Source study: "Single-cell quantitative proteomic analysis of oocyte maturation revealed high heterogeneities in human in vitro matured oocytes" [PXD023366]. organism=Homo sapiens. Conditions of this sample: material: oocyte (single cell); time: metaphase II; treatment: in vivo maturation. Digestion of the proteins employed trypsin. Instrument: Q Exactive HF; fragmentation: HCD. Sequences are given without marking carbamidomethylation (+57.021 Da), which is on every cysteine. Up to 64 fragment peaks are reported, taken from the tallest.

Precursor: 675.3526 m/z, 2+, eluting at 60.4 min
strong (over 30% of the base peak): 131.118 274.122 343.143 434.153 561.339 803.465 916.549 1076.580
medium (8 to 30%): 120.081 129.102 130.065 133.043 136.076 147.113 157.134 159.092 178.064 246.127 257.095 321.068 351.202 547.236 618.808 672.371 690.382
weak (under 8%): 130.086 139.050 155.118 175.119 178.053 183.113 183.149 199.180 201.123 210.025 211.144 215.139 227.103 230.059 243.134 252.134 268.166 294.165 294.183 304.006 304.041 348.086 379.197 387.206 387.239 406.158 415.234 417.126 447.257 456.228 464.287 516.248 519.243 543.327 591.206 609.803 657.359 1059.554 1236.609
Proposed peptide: ICCLLEPLGFK (firm, 99%)
Theoretical neutral mass: 1348.6883 Da
Mass error: +1.7 ppm
Share of listed intensity explained: 72%
Backbone bonds with an ion: 10 of 10
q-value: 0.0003
Source protein: Inactive protein-arginine deiminase type-6 (PADI6, Q6TGC4)
Position in protein: 647-657
Species: Homo sapiens
Precursor neutral mass: 1348.691 Da
Residues whose order the peaks leave open: none
Peak identities:
| m/z | ion |
|---|---|
| 147.11 | y1 |
| 294.18 | y2 |
| 351.20 | y3 |
| 464.29 | y4 |
| 561.34 | y5 |
| 690.38 | y6 |
| 803.47 | y7 |
| 916.55 | y8 |
| 1076.58 | y9 |
| 1236.61 | y10 |
| 618.81 | y10^2 |
| 274.12 | b2 |
| 434.15 | b3 |
| 547.24 | b4 |
| 129.10 | y1-18 |
| 130.09 | y1-17 |
| 447.26 | y4-17 |
| 672.37 | y6-18 |
| 1059.55 | y9-17 |
| 609.80 | y10-18^2 |
| 246.13 | a2 |
| 406.16 | a3 |
| 519.24 | a4 |
| 183.15 | internal PL-28 |
| 211.14 | internal PL |
| 215.14 | internal LE-28 |
| 227.10 | internal EP |
| 243.13 | internal LE |
| 268.17 | internal PLG |
| 321.07 | internal CC |
| 387.21 | internal CLL |
| 415.23 | internal PLGF |
| 516.25 | internal CLLE |
| 120.08 | immonium F |
| 133.04 | immonium C(cam) |